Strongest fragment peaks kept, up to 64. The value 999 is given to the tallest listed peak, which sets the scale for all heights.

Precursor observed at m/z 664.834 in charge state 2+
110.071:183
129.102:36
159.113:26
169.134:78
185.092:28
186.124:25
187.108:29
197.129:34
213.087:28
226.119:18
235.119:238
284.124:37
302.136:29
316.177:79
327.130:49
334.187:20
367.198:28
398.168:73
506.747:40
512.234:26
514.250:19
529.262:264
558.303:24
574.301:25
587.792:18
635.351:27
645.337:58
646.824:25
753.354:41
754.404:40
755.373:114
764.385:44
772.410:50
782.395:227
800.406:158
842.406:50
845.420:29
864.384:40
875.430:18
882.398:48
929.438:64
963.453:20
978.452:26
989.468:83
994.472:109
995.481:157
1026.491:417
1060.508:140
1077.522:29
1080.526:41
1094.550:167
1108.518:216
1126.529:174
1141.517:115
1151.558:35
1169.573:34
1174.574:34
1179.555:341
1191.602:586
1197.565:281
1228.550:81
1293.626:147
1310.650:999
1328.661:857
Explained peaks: [(529.262, "y5"), (753.354, "y7"), (882.398, "y8"), (995.481, "y9"), (1094.550, "y10"), (1191.602, "y11"), (235.119, "b2"), (334.187, "b3"), (800.406, "b7"), (506.747, "b9^2+"), (1126.529, "b10"), (1197.565, "b11"), (512.234, "y5-NH3"), (864.384, "y8-H2O"), (978.452, "y9-NH3"), (1077.522, "y10-NH3"), (1174.574, "y11-NH3"), (587.792, "y11-NH3^2+"), (316.177, "b3-H2O"), (558.303, "b5-H2O"), (645.337, "b6-H2O"), (782.395, "b7-H2O"), (994.472, "b9-H2O"), (1108.518, "b10-H2O"), (1179.555, "b11-H2O"), (772.410, "a7"), (1169.573, "a11"), (1328.661, "prec"), (169.134, "internal PV-CO"), (185.092, "internal PD-CO"), (197.129, "internal PV"), (213.087, "internal PD"), (327.130, "internal PDN"), (398.168, "internal PDNA"), (110.071, "Imm-H")]
Shortlist:
1) HPVIESHPDNAL, 0.99
Modifications: none
Molecular formula: C58H89N17O19
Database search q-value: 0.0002
Taxon: Homo sapiens
Neutral mass: 1327.653 Da
Order taken from the database: S6-H7, P8-D9
Probable co-eluting peptide: VSDPSSPQYGKY [z=2] - b2 187.108, b3 302.136, y3 367.198, y6 755.373, y7 842.406, y8 929.438, y9 1026.491, y10 1141.517, y11 1228.550

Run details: The sample analysed here came from Homo sapiens. Experimental condition: material: primary tumor tissue (large intestine); clinical group: colorectal adenocarcinoma; extract: HLA class I peptides (W6/32 immunoprecipitation). These peptides were analyzed without prior protease digestion. The experiment used Orbitrap Ascend as its mass spectrometer.